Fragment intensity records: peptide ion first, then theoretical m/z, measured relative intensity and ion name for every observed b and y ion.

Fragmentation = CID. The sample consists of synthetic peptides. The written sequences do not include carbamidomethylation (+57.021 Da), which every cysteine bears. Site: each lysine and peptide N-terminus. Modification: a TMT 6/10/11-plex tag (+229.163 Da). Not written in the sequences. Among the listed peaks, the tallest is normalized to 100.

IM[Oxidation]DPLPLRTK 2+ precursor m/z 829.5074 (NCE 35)
mz:527.353 | i:63 | id:y7(2+)
mz:605.317 | i:50 | id:b3
mz:843.561 | i:3 | id:y5
mz:1053.698 | i:100 | id:y7

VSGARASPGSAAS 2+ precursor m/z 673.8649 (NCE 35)
mz:248.124 | i:1 | id:y3
mz:329.239 | i:10 | id:b1
mz:386.237 | i:3 | id:b6(2+)
mz:402.204 | i:4 | id:y9(2+)
mz:416.271 | i:10 | id:b2
mz:429.753 | i:6 | id:b7(2+)
mz:466.233 | i:2 | id:y11(2+)
mz:473.292 | i:7 | id:b3
mz:478.280 | i:2 | id:b8(2+)
mz:489.230 | i:15 | id:y6
mz:506.790 | i:4 | id:b9(2+)
mz:509.749 | i:2 | id:y12(2+)
mz:544.329 | i:6 | id:b4
mz:550.307 | i:18 | id:b10(2+)
mz:576.262 | i:7 | id:y7
mz:585.825 | i:59 | id:b11(2+)
mz:621.344 | i:100 | id:b12(2+)
mz:647.299 | i:10 | id:y8
mz:700.430 | i:4 | id:b5
mz:771.467 | i:3 | id:b6
mz:803.401 | i:3 | id:y9
mz:858.500 | i:11 | id:b7
mz:874.438 | i:5 | id:y10
mz:931.459 | i:5 | id:y11
mz:1012.574 | i:2 | id:b9
mz:1018.491 | i:24 | id:y12
mz:1099.606 | i:2 | id:b10
mz:1170.643 | i:3 | id:b11

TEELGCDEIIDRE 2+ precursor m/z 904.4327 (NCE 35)
mz:304.162 | i:28 | id:y2
mz:331.218 | i:6 | id:b1
mz:419.188 | i:5 | id:y3
mz:460.260 | i:20 | id:b2
mz:532.273 | i:6 | id:y4
mz:589.303 | i:41 | id:b3
mz:610.285 | i:1 | id:y10(2+)
mz:645.357 | i:29 | id:y5
mz:674.806 | i:6 | id:y11(2+)
mz:702.387 | i:27 | id:b4
mz:739.327 | i:2 | id:y12(2+)
mz:759.409 | i:15 | id:b5
mz:774.399 | i:90 | id:y6
mz:830.906 | i:29 | id:b12(2+)
mz:889.426 | i:3 | id:y7
mz:919.439 | i:9 | id:b6
mz:1034.466 | i:100 | id:b7
mz:1049.457 | i:5 | id:y8
mz:1106.478 | i:29 | id:y9
mz:1163.509 | i:34 | id:b8
mz:1219.562 | i:29 | id:y10
mz:1276.593 | i:22 | id:b9
mz:1348.605 | i:16 | id:y11
mz:1389.677 | i:13 | id:b10
mz:1477.647 | i:10 | id:y12
mz:1504.704 | i:48 | id:b11

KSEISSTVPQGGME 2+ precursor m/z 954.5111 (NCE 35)
mz:393.144 | i:1 | id:y4
mz:521.202 | i:1 | id:y5
mz:587.428 | i:8 | id:b1
mz:596.353 | i:8 | id:b7(2+)
mz:618.255 | i:75 | id:y6
mz:645.887 | i:18 | id:b8(2+)
mz:674.460 | i:1 | id:b2
mz:694.414 | i:2 | id:b9(2+)
mz:717.324 | i:4 | id:y7
mz:758.443 | i:16 | id:b10(2+)
mz:786.953 | i:6 | id:b11(2+)
mz:803.503 | i:5 | id:b3
mz:815.464 | i:17 | id:b12(2+)
mz:880.984 | i:24 | id:b13(2+)
mz:905.403 | i:1 | id:y9
mz:916.587 | i:7 | id:b4
mz:1003.619 | i:4 | id:b5
mz:1090.651 | i:3 | id:b6
mz:1191.698 | i:17 | id:b7
mz:1290.767 | i:100 | id:b8

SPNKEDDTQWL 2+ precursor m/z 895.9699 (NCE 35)
mz:317.202 | i:6 | id:b1
mz:318.181 | i:1 | id:y2
mz:507.803 | i:5 | id:b5(2+)
mz:547.287 | i:2 | id:y4
mz:565.316 | i:58 | id:b6(2+)
mz:622.830 | i:100 | id:b7(2+)
mz:673.354 | i:13 | id:b8(2+)
mz:737.383 | i:65 | id:b9(2+)
mz:737.872 | i:37 | id:y10(2+)
mz:777.341 | i:2 | id:y6
mz:830.423 | i:42 | id:b10(2+)
mz:1014.598 | i:5 | id:b5
mz:1129.625 | i:7 | id:b6
mz:1244.652 | i:6 | id:b7
mz:1263.642 | i:1 | id:y8
mz:1345.700 | i:4 | id:b8
mz:1473.759 | i:3 | id:b9
mz:1474.738 | i:12 | id:y10

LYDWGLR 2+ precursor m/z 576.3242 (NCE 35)
mz:175.119 | i:2 | id:y1
mz:343.254 | i:4 | id:b1
mz:506.318 | i:3 | id:b2
mz:531.304 | i:100 | id:y4
mz:621.345 | i:94 | id:b3
mz:807.424 | i:2 | id:b4
mz:809.394 | i:4 | id:y6
mz:864.445 | i:7 | id:b5
mz:977.529 | i:5 | id:b6

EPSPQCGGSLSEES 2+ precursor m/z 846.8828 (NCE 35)
mz:359.213 | i:85 | id:b1
mz:364.135 | i:12 | id:y3
mz:451.167 | i:32 | id:y4
mz:456.266 | i:5 | id:b2
mz:543.298 | i:100 | id:b3
mz:564.251 | i:15 | id:y5
mz:640.350 | i:2 | id:b4
mz:651.283 | i:16 | id:y6
mz:708.305 | i:14 | id:y7
mz:765.326 | i:34 | id:y8
mz:768.409 | i:55 | id:b5
mz:925.357 | i:38 | id:y9
mz:928.440 | i:50 | id:b6
mz:985.461 | i:19 | id:b7
mz:1042.483 | i:25 | id:b8
mz:1129.515 | i:38 | id:b9
mz:1150.468 | i:82 | id:y11
mz:1237.500 | i:1 | id:y12
mz:1242.599 | i:94 | id:b10
mz:1329.631 | i:25 | id:b11
mz:1334.553 | i:67 | id:y13
mz:1458.673 | i:27 | id:b12